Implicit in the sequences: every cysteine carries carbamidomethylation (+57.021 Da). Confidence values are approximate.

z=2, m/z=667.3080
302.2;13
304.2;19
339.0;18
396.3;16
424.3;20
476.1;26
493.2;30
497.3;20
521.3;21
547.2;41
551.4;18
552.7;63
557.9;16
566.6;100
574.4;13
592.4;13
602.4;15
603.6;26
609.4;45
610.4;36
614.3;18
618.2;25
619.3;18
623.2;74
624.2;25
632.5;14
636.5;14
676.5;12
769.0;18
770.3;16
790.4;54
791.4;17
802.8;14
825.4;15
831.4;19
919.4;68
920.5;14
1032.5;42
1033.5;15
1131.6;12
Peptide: AMVIENEAGDER
Confidence: 0.99
Close rivals: none found
Elemental formula: C53H88N16O22S
Matched intensity: 41%
Backbone bonds with an ion: 7 of 11
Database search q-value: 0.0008
Neutral mass: 1332.601 Da
Termini: one end was not made by the enzyme
Residues whose order the peaks leave open: A1-M2, N6-E7, G9-D10, E11-R12
Ions assigned: [(302.2, "b3"), (304.2, "y2"), (476.1, "y4"), (547.2, "y5"), (566.6, "y10++"), (770.3, "b7-NH3"), (790.4, "y7"), (791.4, "y7 isotope"), (919.4, "y8"), (920.5, "y8 isotope"), (1032.5, "y9"), (1033.5, "y9 isotope"), (1131.6, "y10")]

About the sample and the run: Protease used: trypsin. MS2 spectra: CID, acquired on LTQ Orbitrap Velos. Expect fragment mass errors of up to 0.5 m/z.